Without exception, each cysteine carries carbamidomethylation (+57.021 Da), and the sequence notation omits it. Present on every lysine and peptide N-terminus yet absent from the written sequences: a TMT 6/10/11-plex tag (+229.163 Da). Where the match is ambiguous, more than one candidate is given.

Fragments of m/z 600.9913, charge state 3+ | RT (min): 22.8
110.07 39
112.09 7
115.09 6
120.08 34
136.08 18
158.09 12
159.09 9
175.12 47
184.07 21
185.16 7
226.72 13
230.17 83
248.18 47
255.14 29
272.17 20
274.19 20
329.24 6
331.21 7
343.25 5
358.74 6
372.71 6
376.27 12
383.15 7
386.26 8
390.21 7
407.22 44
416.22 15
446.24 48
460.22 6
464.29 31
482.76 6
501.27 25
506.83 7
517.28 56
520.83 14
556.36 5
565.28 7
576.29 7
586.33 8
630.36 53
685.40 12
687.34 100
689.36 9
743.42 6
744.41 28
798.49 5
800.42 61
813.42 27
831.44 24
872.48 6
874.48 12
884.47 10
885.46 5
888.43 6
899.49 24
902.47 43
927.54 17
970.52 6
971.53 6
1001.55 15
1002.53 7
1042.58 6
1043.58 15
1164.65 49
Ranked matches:
- TN[+0.9840]ALNSAVLGETQPR - 0.99
Modifications: deamidation on N2
Monoisotopic mass: 1799.9580 Da
Intensity explained: 57%
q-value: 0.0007
Observed mass: 1799.952 Da
Order not fixed by the main ion series: G10-E11, T12-Q13
Assigned peaks: 175.12 (y1); 272.17 (y2); 501.27 (y4); 687.34 (y6); 800.42 (y7); 899.49 (y8); 970.52 (y9); 331.21 (b1); 446.24 (b2); 517.28 (b3); 630.36 (b4); 744.41 (b5); 831.44 (b6); 902.47 (b7); 1001.55 (b8); 158.09 (y1-17); 255.14 (y2-17); 813.42 (b6-18); 884.47 (b7-18); 874.48 (a7); 112.09 (R-17 immonium); 230.17 (cleaved tag); 885.46 (b7-18+i); 971.53 (y9+i)

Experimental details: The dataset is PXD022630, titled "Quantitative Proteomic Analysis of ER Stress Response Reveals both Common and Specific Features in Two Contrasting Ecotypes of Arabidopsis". The sample originates from Arabidopsis thaliana. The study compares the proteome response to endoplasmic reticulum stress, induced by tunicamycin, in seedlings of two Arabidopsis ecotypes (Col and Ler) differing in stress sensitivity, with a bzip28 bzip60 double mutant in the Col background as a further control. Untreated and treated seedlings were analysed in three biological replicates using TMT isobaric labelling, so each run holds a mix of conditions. Sample details: material: whole seedlings. Proteolysis was carried out with trypsin. Spectra from Q Exactive, fragmentation method HCD.